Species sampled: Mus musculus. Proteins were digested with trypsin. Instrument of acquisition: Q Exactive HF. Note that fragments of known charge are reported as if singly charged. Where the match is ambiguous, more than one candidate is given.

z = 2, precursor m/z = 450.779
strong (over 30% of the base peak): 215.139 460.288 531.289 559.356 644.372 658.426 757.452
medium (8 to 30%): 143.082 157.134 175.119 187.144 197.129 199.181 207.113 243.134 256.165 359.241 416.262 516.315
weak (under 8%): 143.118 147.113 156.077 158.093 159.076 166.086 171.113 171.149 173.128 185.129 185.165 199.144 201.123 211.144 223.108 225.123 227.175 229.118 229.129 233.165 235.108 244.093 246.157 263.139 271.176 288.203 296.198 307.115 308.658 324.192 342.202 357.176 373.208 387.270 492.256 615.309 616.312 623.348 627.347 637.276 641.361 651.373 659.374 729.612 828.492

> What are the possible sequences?
ELVVTIAR
Conf.: confident, 99%
Runners-up: none

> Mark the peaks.
158.093 y1-NH3
175.119 y1
215.139 a2
225.123 b2-H2O
229.129 y2-NH3
243.134 b2
246.157 y2
271.176 y5-H2O²⁺
324.192 b3-H2O
342.202 b3
359.241 y3
460.288 y4
559.356 y5
658.426 y6

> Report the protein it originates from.
PIH1 domain-containing protein 1 (Pih1d1, Q9CQJ2), residues 140 to 147.

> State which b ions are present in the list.
b2 and b3.

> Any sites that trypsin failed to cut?
It has none.

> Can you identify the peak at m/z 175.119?
At m/z 175.119 the ion is y1, which denotes the last residue (R), charge 1+.